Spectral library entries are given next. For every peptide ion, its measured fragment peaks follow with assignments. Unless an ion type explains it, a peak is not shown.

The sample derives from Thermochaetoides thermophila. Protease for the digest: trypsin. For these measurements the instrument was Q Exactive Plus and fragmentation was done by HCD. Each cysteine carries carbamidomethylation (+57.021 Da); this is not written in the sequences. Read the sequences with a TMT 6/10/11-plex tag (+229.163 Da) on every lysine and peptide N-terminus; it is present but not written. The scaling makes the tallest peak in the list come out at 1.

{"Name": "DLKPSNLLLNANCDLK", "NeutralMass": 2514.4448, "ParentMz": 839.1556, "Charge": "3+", "msms": {"230.170": [0.29, "cleaved tag"],"345.196": [0.09, "b1"],"376.275": [0.30, "y1"],"408.272": [0.14, "b3^2"],"489.359": [0.37, "y2"],"500.315": [0.04, "b5^2"],"557.336": [0.34, "b6^2"],"604.386": [0.15, "y3"],"613.878": [0.82, "b7^2"],"661.421": [0.05, "b8-H2O^2"],"661.909": [0.03, "b8-NH3^2"],"670.420": [1.00, "b8^2"],"726.962": [0.46, "b9^2"],"764.417": [0.19, "y4"],"775.474": [0.04, "b10-NH3^2"],"783.984": [0.46, "b10^2"],"815.539": [0.15, "b3"],"819.503": [0.23, "b11^2"],"833.145": [0.11, "precursor-H2O^3"],"833.480": [0.47, "precursor-NH3^3"],"876.523": [0.09, "b12^2"],"878.459": [0.34, "y5"],"949.496": [0.25, "y6"],"1005.537": [0.06, "b14-NH3^2"],"1014.053": [0.11, "b14^2"],"1046.512": [0.08, "y7-NH3"],"1063.540": [0.40, "y7"],"1086.138": [0.04, "y15^2"],"1113.663": [0.05, "b6"],"1159.598": [0.04, "y8-NH3"],"1176.623": [0.20, "y8"],"1226.745": [0.06, "b7"],"1289.710": [0.06, "y9"],"1339.836": [0.07, "b8"]}}
ID confidence: secure

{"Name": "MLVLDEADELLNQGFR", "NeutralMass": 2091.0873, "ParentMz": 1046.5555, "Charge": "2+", "msms": {"120.080": [0.08, "Imm-F"],"158.092": [0.07, "y1-NH3"],"175.118": [0.17, "y1"],"230.170": [0.67, "cleaved tag"],"245.076": [0.06, "int(DE)"],"333.214": [0.33, "a1"],"361.210": [0.78, "b1"],"362.181": [0.05, "y3-NH3"],"379.207": [0.07, "y3"],"446.298": [0.14, "a2"],"474.293": [1.00, "b2"],"507.266": [0.10, "y4"],"545.367": [0.13, "a3"],"573.362": [0.65, "b3"],"604.281": [0.07, "y5-NH3"],"621.309": [0.10, "y5"],"686.445": [0.29, "b4"],"734.388": [0.11, "y6"],"801.471": [0.76, "b5"],"847.477": [0.22, "y7"],"902.524": [0.10, "a6"],"930.519": [0.17, "b6"],"976.518": [0.81, "y8"],"1001.548": [0.12, "b7"],"1091.541": [0.15, "y9"],"1116.577": [0.37, "b8"],"1162.582": [0.29, "y10"],"1217.620": [0.07, "a9"],"1245.627": [0.27, "b9"],"1291.625": [0.65, "y11"],"1358.696": [0.16, "b10"],"1406.651": [0.51, "y12"],"1453.780": [0.05, "b11-H2O"],"1471.788": [0.09, "b11"],"1519.735": [0.66, "y13"],"1585.833": [0.05, "b12"],"1618.807": [0.27, "y14"],"1731.896": [0.20, "y15"]}}
ID confidence: probable

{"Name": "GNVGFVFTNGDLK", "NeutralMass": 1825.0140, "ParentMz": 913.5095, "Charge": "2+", "msms": {"120.080": [0.06, "Imm-F"],"230.169": [0.72, "cleaved tag"],"287.190": [0.12, "b1"],"373.237": [0.08, "a2"],"376.274": [0.50, "y1"],"401.233": [0.39, "b2"],"472.306": [0.32, "a3"],"489.358": [1.00, "y2"],"500.301": [0.31, "b3"],"557.322": [0.31, "b4"],"604.385": [0.06, "y3"],"661.407": [0.15, "y4"],"676.396": [0.25, "a5"],"704.391": [0.58, "b5"],"758.425": [0.05, "y5-NH3"],"775.453": [0.31, "y5"],"803.459": [0.52, "b6"],"876.497": [0.36, "y6"],"904.506": [0.28, "precursor-H2O^2"],"905.002": [0.63, "precursor-NH3^2"],"950.527": [0.30, "b7"],"1023.564": [0.55, "y7"],"1051.575": [0.14, "b8"],"1122.632": [0.23, "y8"],"1165.617": [0.12, "b9"],"1269.696": [0.10, "y9"],"1320.640": [0.06, "b11-NH3"],"1326.723": [0.33, "y10"],"1337.665": [0.52, "b11"],"1425.793": [0.09, "y11"],"1450.750": [0.10, "b12"]}}
ID confidence: secure